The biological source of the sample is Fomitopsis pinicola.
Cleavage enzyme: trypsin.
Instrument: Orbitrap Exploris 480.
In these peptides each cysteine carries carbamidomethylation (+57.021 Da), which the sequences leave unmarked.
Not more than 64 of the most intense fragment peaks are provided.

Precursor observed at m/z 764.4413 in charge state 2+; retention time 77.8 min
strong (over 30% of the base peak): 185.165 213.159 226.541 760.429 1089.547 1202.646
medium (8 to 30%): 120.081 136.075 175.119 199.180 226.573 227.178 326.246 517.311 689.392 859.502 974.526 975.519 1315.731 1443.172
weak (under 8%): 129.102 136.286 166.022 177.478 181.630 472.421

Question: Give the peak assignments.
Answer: 175.119 y1 +R | 517.311 y5 | 689.392 y7 +TA | 760.429 y8 +A | 859.502 y9 +V | 974.526 y10 +D | 1089.547 y11 +D | 1202.646 y12 +L | 1315.731 y13 +I | 213.159 b2 +VL | 326.246 b3 +I | 185.165 a2 | 199.180 int(LI-CO) | 227.178 int(LI)

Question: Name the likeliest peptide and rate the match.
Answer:
- VLILDDVATAGTAIR (prob. 0.99)

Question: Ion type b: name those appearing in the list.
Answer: b2 and b3.